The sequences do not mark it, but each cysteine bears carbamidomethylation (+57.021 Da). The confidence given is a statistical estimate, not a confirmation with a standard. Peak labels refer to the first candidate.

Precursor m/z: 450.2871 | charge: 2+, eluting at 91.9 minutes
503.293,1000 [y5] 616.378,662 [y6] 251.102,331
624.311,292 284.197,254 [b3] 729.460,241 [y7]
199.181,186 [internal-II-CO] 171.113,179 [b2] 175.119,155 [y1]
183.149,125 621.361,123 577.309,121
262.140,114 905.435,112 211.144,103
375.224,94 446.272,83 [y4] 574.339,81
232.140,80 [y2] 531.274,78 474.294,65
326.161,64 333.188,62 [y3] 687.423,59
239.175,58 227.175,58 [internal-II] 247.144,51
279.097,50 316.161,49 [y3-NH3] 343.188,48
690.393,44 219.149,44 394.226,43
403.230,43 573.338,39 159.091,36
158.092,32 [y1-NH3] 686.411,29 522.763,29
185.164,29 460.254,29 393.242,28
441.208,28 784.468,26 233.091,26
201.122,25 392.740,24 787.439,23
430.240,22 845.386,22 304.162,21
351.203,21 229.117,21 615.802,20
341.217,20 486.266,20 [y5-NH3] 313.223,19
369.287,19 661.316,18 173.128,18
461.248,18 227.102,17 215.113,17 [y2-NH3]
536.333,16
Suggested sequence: GIIIGITGR [secure, 99%]
PTMs: none; Molecular formula: C40H74N12O11; Theoretical neutral mass: 898.5600 Da; Precursor error: -0.4 ppm; Explained intensity: 52%; Backbone bonds with an ion: 7 of 8; Protein: Glycerol kinase (glpK, O66746); Organism: Aquifex aeolicus; Precursor neutral mass: 898.560 Da

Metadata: Organism of origin: Aquifex aeolicus. Conditions of this sample: strain: VF5; material: cells; medium: SME mineral medium with thiosulfate under H2/CO2; time: late exponential phase; extract: total protein extract (5% SDS), S-Trap digestion. Peptides were generated by digestion with trypsin. Precursors were fragmented using HCD; instrument: Q Exactive.